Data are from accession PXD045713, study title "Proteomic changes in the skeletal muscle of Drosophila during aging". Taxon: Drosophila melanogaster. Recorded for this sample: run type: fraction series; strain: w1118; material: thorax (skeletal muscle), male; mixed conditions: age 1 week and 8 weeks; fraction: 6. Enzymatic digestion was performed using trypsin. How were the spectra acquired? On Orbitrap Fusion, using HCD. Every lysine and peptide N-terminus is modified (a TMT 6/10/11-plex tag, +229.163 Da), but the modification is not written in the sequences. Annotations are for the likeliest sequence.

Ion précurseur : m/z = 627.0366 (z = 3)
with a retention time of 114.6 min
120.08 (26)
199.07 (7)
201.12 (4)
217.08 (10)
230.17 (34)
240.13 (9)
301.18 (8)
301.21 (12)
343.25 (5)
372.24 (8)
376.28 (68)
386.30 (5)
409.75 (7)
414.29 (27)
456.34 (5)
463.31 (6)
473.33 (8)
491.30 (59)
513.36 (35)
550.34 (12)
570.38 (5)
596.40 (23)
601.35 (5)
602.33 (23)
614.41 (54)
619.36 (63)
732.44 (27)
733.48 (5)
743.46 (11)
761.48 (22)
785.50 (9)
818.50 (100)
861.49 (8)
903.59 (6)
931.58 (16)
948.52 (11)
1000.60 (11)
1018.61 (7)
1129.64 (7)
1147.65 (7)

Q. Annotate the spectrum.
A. [(120.08, "immonium F"), (199.07, "SE-H2O internal"), (201.12, "VT internal"), (217.08, "SE internal"), (230.17, "tag ion"), (301.18, "y3-H2O++"), (301.21, "b1"), (376.28, "y1"), (386.30, "a2"), (414.29, "b2"), (491.30, "y2"), (513.36, "b3"), (596.40, "b4-H2O"), (601.35, "y3-H2O"), (602.33, "y3-NH3"), (614.41, "b4"), (619.36, "y3"), (732.44, "y4"), (733.48, "a5"), (743.46, "b5-H2O"), (761.48, "b5"), (818.50, "b6"), (861.49, "y5"), (903.59, "a7"), (931.58, "b7"), (948.52, "y6"), (1000.60, "b8-H2O"), (1018.61, "b8"), (1129.64, "b9-H2O"), (1147.65, "b9")]

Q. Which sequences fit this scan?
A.
  AIVTFGLSELQDK | 0.99

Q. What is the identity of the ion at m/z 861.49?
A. The peak at m/z 861.49 is y5: the last 5 residues (ELQDK), charge 1+.

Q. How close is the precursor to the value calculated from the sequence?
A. Taking 627.0362 as the calculated m/z, the error equals +0.6 ppm.